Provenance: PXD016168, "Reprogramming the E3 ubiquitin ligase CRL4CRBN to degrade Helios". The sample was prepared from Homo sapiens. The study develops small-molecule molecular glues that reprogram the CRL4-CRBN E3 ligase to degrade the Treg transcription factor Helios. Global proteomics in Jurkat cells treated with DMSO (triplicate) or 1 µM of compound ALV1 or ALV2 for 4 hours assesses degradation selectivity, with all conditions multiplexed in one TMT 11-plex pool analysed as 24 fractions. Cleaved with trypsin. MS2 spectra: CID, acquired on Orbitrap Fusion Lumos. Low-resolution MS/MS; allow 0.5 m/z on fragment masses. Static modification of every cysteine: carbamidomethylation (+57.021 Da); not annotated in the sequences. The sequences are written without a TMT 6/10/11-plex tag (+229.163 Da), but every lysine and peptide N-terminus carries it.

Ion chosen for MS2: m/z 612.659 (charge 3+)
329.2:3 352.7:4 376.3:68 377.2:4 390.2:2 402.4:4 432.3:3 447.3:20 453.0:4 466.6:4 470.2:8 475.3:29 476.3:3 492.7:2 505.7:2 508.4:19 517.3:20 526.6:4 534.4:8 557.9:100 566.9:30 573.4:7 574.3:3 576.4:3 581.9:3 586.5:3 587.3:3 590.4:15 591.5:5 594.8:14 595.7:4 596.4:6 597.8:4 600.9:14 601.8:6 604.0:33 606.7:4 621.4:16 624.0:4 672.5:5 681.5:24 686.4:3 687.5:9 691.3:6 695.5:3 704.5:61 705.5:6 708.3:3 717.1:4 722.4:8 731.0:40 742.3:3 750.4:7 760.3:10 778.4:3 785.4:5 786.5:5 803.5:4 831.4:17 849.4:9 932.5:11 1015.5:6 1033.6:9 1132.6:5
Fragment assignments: 376.3: y1 +K, 475.3: y2 +V, 590.4: y3 +D, 704.5: y4 +N, 352.7: y4^2+, 803.5: y5 +V, 453.0: y6^2+ +T, 526.6: y7^2+ +F, 785.4: b5, 932.5: b6 +F, 1033.6: b7 +T, 1132.6: b8 +V, 566.9: b8^2+, 681.5: b10^2+ +ND, 731.0: b11^2+ +V, 686.4: y4-H2O, 687.5: y4-NH3, 786.5: y5-NH3, 1015.5: b7-H2O, 508.4: b7-H2O^2+, 557.9: b8-H2O^2+, 517.3: b7^2+ or y7-H2O^2+, 377.2: y1 isotope, 476.3: y2 isotope, 591.5: y3 isotope, 705.5: y4 isotope
Proposed sequence: MPDPDFTVNDVK
Chance of being right: 99%
Could also be: none
Modifications: only the fixed ones; Elemental formula: C76[13C]8H132N16[15N]2O25S; Cleavages seen: 7 of 11; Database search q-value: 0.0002; Taxon: Homo sapiens